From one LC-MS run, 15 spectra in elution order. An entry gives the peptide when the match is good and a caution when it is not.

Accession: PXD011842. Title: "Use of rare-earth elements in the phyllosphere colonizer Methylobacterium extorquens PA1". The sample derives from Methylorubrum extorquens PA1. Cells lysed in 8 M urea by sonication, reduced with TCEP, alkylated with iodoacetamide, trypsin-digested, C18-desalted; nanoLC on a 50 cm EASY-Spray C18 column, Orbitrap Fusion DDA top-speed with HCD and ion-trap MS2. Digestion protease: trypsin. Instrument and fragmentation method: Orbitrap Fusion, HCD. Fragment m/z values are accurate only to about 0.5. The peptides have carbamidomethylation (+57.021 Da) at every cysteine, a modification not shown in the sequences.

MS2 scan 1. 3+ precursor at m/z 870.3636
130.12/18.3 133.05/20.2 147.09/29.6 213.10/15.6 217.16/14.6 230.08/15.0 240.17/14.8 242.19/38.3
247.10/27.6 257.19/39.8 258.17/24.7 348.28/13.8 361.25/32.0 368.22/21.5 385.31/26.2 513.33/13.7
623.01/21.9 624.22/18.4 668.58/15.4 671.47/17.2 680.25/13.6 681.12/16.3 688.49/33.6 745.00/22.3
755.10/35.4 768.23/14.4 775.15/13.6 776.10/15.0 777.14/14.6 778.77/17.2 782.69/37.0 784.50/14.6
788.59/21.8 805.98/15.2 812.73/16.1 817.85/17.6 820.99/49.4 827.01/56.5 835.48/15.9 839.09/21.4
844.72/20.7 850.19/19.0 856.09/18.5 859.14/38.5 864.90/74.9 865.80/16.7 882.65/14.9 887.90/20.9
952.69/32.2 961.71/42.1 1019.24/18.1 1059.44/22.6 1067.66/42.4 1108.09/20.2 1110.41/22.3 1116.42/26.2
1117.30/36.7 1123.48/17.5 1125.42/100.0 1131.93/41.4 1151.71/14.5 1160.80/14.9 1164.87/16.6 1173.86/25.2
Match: [Carbamyl]-SETPDGDKTHEGSGQGHSAPDQTNN - 0.30; none of these - 0.70
Ion assignments:
133.05,y1
247.10,y2
348.28,y3
688.49,y6
1019.24,y20++
1125.42,y22++
361.25,b3
882.65,b17++
961.71,b19++
1067.66,b21++
1131.93,b22++
755.10,b22+++
788.59,b23+++
242.19,b2-H2O
952.69,b19-H2O++

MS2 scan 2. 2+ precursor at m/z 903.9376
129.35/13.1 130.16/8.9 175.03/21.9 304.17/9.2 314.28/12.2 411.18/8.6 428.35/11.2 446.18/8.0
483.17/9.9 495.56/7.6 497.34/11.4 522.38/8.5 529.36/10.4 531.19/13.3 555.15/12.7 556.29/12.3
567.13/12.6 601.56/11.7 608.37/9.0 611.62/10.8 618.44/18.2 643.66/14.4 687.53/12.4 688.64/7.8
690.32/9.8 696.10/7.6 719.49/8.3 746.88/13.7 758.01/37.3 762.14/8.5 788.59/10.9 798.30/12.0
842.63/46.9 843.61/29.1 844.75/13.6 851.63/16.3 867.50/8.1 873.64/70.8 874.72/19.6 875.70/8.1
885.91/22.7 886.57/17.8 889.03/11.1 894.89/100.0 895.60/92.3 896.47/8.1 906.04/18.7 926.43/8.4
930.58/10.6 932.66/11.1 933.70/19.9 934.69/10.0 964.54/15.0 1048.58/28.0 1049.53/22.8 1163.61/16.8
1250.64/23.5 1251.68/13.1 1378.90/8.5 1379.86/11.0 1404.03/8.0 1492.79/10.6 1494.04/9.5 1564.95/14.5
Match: KNANGASDSETLSGAVER isolated at M+1 - 0.99
Ion assignments:
175.03,y1
304.17,y2
531.19,y5
618.44,y6
1048.58,y10
1163.61,y11
1250.64,y12
1378.90,y14
1492.79,y15
746.88,y15++
314.28,b3
428.35,b4
758.01,b8
411.18,b4-NH3
894.89,parent-H2O++
1049.53,y10 isotope
1251.68,y12 isotope

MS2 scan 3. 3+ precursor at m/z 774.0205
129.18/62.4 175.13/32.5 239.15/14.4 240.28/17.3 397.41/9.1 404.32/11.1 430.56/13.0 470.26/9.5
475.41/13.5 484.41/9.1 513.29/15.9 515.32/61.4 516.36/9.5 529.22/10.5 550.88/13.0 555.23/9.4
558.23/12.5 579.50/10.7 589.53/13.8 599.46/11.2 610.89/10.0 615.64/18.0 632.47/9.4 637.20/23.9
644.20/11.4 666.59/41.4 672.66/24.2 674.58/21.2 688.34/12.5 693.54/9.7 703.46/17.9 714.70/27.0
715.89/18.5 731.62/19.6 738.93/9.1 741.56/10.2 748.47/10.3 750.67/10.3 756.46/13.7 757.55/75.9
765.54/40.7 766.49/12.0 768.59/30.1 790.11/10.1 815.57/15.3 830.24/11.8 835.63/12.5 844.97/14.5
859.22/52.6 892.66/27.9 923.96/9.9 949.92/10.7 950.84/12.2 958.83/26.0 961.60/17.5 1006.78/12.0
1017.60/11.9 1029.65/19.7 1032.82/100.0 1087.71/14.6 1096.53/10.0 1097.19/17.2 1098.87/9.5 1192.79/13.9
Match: KQFAESVGEN[Deamidated]TVHGSDSADNAR - 0.90
Ion assignments:
175.13,y1
748.47,y7
892.66,y9
1029.65,y10
515.32,y10++
615.64,y12++
815.57,y16++
859.22,y17++
1032.82,y20++
1096.53,y21++
129.18,b2++
404.32,b3
1192.79,b11
240.28,b2-NH3
475.41,y4 or b4
835.63,y8 or b16-H2O++

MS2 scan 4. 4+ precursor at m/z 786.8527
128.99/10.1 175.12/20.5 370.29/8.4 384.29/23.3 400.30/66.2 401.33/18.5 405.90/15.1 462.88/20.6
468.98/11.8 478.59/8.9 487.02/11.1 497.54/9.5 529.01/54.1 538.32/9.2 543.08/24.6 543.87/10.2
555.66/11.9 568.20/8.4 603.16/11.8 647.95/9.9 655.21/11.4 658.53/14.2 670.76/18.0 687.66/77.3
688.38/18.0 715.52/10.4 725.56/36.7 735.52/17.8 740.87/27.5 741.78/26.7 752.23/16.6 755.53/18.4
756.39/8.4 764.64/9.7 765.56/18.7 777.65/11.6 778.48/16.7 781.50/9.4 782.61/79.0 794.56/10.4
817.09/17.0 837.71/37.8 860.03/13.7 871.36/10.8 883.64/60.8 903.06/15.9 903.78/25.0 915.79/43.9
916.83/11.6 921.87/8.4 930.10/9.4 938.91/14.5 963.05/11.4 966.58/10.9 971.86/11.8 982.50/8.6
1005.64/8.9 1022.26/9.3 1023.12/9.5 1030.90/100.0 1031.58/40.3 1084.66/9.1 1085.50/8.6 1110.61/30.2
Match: MDHLAKDICPSAMGYHNQGHDSYDPKR isolated at M+1 - 0.80; MDHLAKDICPSAMGYHN[Deamidated]QGHDSYDPKR - 0.15
Deamidation and a 13C precursor both add about 1 Da.
Ion assignments, assuming the first:
175.12,y1
400.30,y3
765.56,y6
837.71,y14++
903.06,y15++
938.91,y16++
655.21,y17+++
1030.90,y18++
687.66,y18+++
1110.61,y19++
384.29,b3
568.20,b5
462.88,b8++
1084.66,b9
543.08,b9++
764.64,b14++
971.86,b17++
915.79,b24+++
755.53,b14-H2O++ or b20+++
401.33,y3 isotope

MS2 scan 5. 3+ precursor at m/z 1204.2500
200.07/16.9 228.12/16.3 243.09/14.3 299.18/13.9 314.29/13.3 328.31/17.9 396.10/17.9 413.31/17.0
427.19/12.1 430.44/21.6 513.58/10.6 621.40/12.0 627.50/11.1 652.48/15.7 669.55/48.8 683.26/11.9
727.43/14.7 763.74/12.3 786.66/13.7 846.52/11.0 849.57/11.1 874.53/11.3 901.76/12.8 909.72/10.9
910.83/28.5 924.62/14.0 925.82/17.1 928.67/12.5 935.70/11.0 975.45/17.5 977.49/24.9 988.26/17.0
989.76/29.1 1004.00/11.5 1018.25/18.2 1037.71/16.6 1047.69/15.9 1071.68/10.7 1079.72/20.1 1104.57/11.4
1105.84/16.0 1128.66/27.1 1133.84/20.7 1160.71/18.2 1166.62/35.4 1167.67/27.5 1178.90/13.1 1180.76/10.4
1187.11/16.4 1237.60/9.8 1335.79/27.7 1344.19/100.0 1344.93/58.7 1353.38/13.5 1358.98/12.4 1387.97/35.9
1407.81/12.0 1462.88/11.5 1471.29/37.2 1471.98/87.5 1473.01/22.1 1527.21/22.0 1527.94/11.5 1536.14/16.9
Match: NLAGGQQPASPGTVGAMNNVGAGQGVGNKPGSDQTSSAK isolated at M+1 - 0.45; NLAGGQQPASPGTVGAMNNVGAGQGVGN[Deamidated]KPGSDQTSSAK - 0.15; NLAGGQQPASPGTVGAMNN[Deamidated]VGAGQGVGNKPGSDQTSSAK - 0.10; NLAGGQQPASPGTVGAMN[Deamidated]NVGAGQGVGNKPGSDQTSSAK - 0.10; none of these - 0.20
Ion assignments, assuming the first:
621.40,y6
977.49,y10
1105.84,y11
1166.62,y25++
1471.29,y32++
228.12,b2
299.18,b3
413.31,b5
669.55,b7
924.62,b10
1335.79,b15
652.48,b7-NH3
874.53,b19-H2O++
988.26,b22-H2O++
328.31,a4

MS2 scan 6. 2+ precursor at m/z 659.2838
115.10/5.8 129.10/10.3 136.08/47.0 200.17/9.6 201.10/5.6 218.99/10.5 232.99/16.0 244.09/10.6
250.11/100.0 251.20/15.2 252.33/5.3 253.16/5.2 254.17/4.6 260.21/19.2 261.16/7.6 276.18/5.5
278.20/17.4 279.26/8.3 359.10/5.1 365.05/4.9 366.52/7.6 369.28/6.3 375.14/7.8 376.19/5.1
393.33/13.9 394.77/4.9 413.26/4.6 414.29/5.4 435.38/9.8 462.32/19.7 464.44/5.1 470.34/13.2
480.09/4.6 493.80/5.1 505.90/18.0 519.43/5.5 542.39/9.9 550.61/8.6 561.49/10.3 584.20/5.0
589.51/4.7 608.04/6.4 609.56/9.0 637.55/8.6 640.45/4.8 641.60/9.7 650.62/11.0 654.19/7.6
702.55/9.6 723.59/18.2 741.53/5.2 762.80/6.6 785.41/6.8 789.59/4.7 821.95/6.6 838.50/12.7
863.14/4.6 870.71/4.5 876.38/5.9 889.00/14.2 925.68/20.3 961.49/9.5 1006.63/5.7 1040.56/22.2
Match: NYDSN[Deamidated]NFSDLK - 0.85; NYDSNN[Deamidated]FSDLK - 0.10
These differ only in where the modification sits.
Ion assignments, assuming the first:
609.56,y5
723.59,y6
838.50,y7
925.68,y8
1040.56,y9
278.20,b2
393.33,b3
480.09,b4
129.10,y1-H2O
250.11,a2
260.21,y2 or b2-H2O
462.32,y4 or b4-H2O
650.62,parent-H2O++
136.08,Y immonium

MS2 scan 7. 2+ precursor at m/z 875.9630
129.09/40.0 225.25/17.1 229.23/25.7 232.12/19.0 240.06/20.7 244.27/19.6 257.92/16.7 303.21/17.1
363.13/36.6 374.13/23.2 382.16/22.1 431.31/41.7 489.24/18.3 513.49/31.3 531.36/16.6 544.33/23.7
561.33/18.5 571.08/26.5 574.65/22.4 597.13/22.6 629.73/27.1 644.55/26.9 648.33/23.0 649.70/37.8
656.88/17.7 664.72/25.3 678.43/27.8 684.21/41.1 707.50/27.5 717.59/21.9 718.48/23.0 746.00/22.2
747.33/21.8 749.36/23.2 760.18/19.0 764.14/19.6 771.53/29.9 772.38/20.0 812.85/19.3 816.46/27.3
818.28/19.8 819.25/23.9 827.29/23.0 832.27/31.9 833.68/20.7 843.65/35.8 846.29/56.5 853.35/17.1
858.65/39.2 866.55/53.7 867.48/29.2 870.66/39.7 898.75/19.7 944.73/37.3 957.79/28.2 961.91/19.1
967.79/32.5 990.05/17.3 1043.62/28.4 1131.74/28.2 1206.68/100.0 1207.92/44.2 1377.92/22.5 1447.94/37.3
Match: SSKQIYVQVIDDAAGR isolated at M+1 - 0.99
Ion assignments:
232.12,y2
489.24,y5
717.59,y7
816.46,y8
944.73,y9
1043.62,y10
1206.68,y11
1447.94,y13
832.27,y15++
431.31,b4
544.33,b5
707.50,b6
760.18,b14++
303.21,y3 or b3
866.55,parent-H2O++

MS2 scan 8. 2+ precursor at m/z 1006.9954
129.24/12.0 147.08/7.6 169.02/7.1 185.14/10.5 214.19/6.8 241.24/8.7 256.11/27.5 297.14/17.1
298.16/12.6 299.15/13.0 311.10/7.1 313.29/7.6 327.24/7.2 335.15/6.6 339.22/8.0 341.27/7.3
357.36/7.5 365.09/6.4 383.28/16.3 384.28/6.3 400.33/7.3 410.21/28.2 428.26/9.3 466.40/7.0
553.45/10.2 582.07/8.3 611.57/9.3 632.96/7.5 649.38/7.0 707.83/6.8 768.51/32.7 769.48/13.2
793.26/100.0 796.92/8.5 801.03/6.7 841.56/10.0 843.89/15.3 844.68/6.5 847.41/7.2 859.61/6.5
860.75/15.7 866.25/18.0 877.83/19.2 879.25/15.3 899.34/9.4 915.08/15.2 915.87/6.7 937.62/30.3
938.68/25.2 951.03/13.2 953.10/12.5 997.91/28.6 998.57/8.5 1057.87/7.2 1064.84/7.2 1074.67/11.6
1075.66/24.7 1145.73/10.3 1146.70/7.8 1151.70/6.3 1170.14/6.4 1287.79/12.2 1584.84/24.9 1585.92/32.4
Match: IAAATPAEAAAHPTWSMGMK isolated at M+1 - 0.99
Ion assignments:
147.08,y1
335.15,y3
466.40,y4
553.45,y5
937.62,y8
1074.67,y9
1145.73,y10
1287.79,y12
1584.84,y15
793.26,y15++
843.89,y16++
879.25,y17++
185.14,b2
256.11,b3
327.24,b4
428.26,b5
1075.66,b12
129.24,y1-H2O
410.21,b5-H2O
1057.87,b12-H2O
400.33,a5
768.51,a9
997.91,parent-H2O++
1146.70,y10 isotope

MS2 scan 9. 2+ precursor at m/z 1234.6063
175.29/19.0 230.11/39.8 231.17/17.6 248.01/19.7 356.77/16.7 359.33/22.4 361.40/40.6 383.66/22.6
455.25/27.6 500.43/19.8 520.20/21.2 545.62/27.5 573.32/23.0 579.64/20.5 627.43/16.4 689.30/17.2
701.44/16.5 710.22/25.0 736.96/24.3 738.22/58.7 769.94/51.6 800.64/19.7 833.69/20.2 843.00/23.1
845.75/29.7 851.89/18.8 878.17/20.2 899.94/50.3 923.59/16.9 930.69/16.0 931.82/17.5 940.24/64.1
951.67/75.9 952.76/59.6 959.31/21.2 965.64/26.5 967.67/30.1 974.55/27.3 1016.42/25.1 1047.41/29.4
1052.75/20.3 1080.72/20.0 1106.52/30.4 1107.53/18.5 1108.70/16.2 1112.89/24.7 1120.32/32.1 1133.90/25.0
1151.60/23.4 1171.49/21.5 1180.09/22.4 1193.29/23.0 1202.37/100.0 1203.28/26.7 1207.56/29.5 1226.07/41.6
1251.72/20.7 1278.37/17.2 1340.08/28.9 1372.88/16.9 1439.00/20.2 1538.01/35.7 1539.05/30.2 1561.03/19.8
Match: TQYSFSTDPTLM[Oxidation]GAPSGHLVSVR isolated at M+1 - 0.75; none of these - 0.25
Ion assignments:
175.29,y1
361.40,y3
951.67,y9
1538.01,y15
230.11,b2
627.43,b5
1226.07,parent-NH3++
1539.05,y15 isotope

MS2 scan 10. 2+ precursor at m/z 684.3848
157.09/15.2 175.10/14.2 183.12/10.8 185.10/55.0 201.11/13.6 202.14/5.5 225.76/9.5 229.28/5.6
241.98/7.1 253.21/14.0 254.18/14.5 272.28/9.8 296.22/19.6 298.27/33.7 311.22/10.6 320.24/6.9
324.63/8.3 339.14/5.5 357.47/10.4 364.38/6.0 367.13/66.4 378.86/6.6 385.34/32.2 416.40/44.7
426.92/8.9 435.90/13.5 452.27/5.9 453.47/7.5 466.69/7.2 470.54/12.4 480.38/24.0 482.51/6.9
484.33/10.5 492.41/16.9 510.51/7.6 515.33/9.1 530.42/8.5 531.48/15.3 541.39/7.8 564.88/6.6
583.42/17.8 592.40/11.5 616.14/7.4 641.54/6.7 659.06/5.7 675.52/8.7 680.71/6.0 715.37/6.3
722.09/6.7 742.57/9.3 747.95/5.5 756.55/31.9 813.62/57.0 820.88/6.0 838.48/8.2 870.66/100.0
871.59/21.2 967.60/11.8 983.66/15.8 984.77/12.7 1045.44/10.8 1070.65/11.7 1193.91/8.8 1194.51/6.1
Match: ALLSLGGPQN[Deamidated]GAIR - 0.98
Ion assignments:
175.10,y1
416.40,y4
531.48,y5
756.55,y7
378.86,y7++
813.62,y8
870.66,y9
435.90,y9++
983.66,y10
492.41,y10++
1070.65,y11
592.40,y12++
185.10,b2
298.27,b3
385.34,b4
1193.91,b13
641.54,y6-H2O
480.38,b5-H2O
357.47,a4
470.54,a5
157.09,a2 or y1-H2O
675.52,parent-H2O++
871.59,y9 isotope

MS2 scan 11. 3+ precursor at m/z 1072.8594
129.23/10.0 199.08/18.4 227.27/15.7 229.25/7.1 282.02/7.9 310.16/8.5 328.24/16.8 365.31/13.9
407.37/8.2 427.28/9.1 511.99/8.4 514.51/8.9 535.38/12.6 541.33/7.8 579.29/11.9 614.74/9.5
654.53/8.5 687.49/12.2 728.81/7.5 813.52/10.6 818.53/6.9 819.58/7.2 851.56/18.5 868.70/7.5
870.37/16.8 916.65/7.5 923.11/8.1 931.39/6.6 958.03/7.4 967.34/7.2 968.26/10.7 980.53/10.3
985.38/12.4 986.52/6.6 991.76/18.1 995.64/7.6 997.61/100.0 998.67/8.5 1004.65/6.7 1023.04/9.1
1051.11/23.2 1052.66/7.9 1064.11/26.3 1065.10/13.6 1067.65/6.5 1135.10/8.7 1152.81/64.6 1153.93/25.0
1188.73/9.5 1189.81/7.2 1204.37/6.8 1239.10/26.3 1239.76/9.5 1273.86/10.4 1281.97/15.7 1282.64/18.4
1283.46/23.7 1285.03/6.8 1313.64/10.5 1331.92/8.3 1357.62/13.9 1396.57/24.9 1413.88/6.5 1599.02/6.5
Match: LLPTEVSTAPAAAEREEEEEDLN[Deamidated]ADAVFAK - 0.50; LLPTEVSTAPAAAEREEEEEDLNADAVFAK isolated at M+1 - 0.15; none of these - 0.35
Deamidation and a 13C precursor both add about 1 Da.
Ion assignments, assuming the first:
365.31,y3
535.38,y5
1152.81,y21++
1188.73,y22++
1239.10,y23++
1282.64,y24++
1396.57,y26++
997.61,y28+++
227.27,b2
129.23,y1-H2O
818.53,y8-H2O
1273.86,y24-H2O++
407.37,b4-H2O
813.52,a8
1052.66,a11

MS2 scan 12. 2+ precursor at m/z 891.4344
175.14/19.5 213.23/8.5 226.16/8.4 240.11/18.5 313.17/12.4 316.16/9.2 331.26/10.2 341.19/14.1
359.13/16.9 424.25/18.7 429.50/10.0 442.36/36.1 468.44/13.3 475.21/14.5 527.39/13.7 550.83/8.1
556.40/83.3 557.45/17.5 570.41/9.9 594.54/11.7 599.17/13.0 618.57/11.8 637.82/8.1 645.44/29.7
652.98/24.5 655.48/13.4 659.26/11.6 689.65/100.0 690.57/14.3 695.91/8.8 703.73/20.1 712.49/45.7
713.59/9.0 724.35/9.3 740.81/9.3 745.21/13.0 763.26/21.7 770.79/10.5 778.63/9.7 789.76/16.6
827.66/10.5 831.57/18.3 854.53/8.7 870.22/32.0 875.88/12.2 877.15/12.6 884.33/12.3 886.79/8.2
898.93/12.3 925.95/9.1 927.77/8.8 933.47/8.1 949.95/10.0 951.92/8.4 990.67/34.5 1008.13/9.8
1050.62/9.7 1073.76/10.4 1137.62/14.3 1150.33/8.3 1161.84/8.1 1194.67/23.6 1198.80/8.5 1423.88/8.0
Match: [Carbamyl]-TLTTQGFYDGVPFHR - 0.90
Ion assignments:
175.14,y1
556.40,y4
655.48,y5
712.49,y6
990.67,y8
1137.62,y9
1194.67,y10
1423.88,y12
645.44,b6
341.19,b3-H2O
442.36,b4-H2O
570.41,b5-H2O
331.26,a3
557.45,y4 isotope
713.59,y6 isotope

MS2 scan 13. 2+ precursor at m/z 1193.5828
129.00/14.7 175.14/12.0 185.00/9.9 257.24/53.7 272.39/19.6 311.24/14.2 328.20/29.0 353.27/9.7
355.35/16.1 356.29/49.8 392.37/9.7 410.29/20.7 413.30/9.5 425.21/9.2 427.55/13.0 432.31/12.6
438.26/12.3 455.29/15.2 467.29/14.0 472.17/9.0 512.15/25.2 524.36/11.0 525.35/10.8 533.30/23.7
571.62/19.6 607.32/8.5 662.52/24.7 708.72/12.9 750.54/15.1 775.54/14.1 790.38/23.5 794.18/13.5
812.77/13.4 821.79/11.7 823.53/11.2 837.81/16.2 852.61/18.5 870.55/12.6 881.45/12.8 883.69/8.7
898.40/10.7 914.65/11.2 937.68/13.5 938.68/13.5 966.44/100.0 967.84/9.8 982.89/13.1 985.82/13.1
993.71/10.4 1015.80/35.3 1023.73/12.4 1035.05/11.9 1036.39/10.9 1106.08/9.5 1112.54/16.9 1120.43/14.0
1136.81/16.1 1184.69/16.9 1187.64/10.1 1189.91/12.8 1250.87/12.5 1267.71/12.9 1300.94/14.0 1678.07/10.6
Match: GAQVVGPVGNVDDALAM[Oxidation]IETCPR isolated at M+1 - 0.99
Ion assignments:
175.14,y1
272.39,y2
432.31,y3
533.30,y4
662.52,y5
775.54,y6
993.71,y8
1678.07,y15
937.68,y17++
966.44,y18++
1015.80,y19++
129.00,b2
257.24,b3
356.29,b4
455.29,b5
512.15,b6
708.72,b8
438.26,b5-NH3
328.20,a4

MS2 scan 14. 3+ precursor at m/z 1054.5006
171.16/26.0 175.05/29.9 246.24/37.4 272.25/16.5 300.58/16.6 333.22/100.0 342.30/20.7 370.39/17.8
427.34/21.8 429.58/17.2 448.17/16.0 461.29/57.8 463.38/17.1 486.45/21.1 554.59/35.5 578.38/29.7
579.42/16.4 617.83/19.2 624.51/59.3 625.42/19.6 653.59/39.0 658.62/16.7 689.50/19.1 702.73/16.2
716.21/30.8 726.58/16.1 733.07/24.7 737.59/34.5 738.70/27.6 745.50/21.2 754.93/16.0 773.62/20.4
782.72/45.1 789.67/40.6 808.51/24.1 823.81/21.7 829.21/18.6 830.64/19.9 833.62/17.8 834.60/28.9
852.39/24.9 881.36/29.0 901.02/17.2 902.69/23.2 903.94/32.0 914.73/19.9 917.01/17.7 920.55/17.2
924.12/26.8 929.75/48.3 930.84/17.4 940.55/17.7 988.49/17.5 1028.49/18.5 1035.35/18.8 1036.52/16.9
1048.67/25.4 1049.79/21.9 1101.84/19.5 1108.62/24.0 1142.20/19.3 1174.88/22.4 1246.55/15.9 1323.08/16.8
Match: ARNVIVEFPSYDDALACWNSDLYQSAR isolated at M+1 - 0.99
Ion assignments:
175.05,y1
246.24,y2
333.22,y3
461.29,y4
624.51,y5
737.59,y6
852.39,y7
342.30,b3
554.59,b5
653.59,b6
782.72,b7
929.75,b8
789.67,b14++
834.60,y7-H2O
625.42,y5 isotope
930.84,b8 isotope

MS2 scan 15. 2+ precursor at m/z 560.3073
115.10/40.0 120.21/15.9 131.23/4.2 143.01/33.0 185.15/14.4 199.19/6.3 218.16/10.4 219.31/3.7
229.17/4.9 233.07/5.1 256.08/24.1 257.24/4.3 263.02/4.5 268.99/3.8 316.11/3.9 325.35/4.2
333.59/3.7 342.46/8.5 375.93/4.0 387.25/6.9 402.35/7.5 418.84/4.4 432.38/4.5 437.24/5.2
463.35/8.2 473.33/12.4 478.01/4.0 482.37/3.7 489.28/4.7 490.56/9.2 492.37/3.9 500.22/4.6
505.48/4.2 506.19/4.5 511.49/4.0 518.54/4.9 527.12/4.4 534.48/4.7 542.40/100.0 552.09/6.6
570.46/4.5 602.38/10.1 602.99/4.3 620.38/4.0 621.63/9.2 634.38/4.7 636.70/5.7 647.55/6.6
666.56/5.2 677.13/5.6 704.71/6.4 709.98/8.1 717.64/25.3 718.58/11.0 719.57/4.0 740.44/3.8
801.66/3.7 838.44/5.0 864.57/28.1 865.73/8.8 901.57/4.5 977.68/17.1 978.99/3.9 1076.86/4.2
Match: [Carbamyl]-VLFDEAAIAK - 0.85; none of these - 0.15
Ion assignments:
218.16,y2
402.35,y4
473.33,y5
602.38,y6
717.64,y7
864.57,y8
977.68,y9
143.01,b1
256.08,b2
647.55,b5
500.22,b4-H2O
115.10,a1
120.21,F immonium
718.58,y7 isotope
865.73,y8 isotope